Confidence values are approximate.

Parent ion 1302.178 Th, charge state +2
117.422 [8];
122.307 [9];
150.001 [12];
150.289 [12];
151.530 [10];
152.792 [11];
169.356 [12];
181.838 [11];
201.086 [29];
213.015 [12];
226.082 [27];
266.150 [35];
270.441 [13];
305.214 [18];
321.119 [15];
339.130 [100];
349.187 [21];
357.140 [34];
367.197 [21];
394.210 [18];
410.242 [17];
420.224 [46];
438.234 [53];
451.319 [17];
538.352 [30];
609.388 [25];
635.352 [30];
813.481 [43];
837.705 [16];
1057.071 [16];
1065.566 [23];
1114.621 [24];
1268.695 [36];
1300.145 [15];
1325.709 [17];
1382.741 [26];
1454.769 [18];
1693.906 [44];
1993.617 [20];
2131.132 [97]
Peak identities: 451.32 [y1 +K(+304.21)]; 538.35 [y2 +S]; 609.39 [y3 +A]; 813.48 [y5 +GF]; 1114.62 [y8 +PGF]; 1268.70 [y10 +PG]; 1325.71 [y11 +G]; 1382.74 [y12 +G]; 1065.57 [y21 2+]; 201.09 [b2 +(+42.01)-AS]; 357.14 [b4-H2O]; 266.15 [int(PPA)]; 367.20 [int(PPAT)]; 438.23 [int(PPATA)]; 305.21 [intact tag]
ID: (+42.01)-ASSSVPPATAPAAAGGPGPGFGFASK(+304.21)
Certainty: 90%
PTMs: acetylation on the N-terminus and a TMTpro tag on K26
Formula: C111[13C]7H180N28[15N]2O36
Intensity explained: 41%
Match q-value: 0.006
Measured neutral mass: 2602.341 Da
Residues whose order the peaks leave open: A1-S2, S3-V5, P6-A14, P17-G18, P19-F21, G22-F23

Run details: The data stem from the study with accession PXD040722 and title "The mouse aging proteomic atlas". Sample species: Mus musculus. Enzyme used for proteolysis: trypsin. Measurements were performed with Orbitrap Fusion Lumos as the instrument.